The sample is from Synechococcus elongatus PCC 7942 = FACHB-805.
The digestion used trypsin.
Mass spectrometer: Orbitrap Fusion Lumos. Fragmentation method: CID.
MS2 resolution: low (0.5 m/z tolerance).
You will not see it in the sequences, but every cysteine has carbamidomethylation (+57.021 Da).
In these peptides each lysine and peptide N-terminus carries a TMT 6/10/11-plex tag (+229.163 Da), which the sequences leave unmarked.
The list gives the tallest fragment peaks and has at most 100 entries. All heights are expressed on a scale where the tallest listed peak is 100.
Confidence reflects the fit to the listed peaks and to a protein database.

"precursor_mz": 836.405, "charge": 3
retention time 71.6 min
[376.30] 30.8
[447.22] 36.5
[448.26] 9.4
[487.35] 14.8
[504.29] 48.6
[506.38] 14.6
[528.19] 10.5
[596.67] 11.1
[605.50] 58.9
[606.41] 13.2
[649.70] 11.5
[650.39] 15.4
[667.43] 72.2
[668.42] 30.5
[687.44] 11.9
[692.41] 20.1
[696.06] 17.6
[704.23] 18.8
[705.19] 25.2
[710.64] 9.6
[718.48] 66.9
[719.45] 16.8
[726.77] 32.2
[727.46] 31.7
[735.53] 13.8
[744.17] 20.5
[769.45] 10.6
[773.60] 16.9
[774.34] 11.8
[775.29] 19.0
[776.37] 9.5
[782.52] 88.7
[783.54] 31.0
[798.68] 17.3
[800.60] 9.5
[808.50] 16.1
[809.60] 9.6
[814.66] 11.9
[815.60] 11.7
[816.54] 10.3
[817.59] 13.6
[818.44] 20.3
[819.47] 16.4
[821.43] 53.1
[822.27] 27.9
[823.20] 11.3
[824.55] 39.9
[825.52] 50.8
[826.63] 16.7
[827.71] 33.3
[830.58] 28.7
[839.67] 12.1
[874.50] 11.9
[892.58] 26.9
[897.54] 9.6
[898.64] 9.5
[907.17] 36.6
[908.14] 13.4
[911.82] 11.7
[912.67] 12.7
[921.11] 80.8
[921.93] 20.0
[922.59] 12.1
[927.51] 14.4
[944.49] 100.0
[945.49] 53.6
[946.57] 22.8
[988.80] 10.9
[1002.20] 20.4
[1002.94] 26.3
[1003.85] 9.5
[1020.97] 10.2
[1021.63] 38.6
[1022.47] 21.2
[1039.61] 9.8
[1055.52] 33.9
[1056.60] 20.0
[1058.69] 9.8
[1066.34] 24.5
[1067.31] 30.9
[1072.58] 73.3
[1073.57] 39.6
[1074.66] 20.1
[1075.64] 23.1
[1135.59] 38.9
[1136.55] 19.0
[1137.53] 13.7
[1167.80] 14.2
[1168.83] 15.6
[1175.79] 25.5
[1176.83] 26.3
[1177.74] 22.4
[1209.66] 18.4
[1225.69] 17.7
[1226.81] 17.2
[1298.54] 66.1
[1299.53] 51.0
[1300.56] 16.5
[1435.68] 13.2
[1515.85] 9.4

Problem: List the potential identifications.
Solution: EFWEAENYHQNYYQK
Probability correct: 0.99
Other possibilities: n/a

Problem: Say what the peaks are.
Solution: 376.30: y1, 487.35: y2-NH3, 504.29: y2, 506.38: b2, 605.50: y7²⁺, 667.43: y3, 668.42: y3 isotope, 692.41: b3, 718.48: b9²⁺, 744.17: y9²⁺, 782.52: b10²⁺, 808.50: y10²⁺, 821.43: b4, 822.27: b4 isotope, 839.67: b11²⁺, 874.50: b5-H2O, 892.58: b5, 921.11: b12²⁺, 927.51: y5-NH3, 944.49: y5, 945.49: y5 isotope, 1021.63: b6, 1022.47: b6 isotope, 1072.58: y6, 1073.57: y6 isotope, 1135.59: b7, 1136.55: b7 isotope, 1209.66: y7, 1298.54: b8, 1299.53: b8 isotope, 1435.68: b9

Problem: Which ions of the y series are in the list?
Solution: y1, y2, y3, y5, y6, y7, y9 and y10.

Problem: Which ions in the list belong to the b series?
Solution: b2, b3, b4, b5, b6, b7, b8, b9, b10, b11 and b12.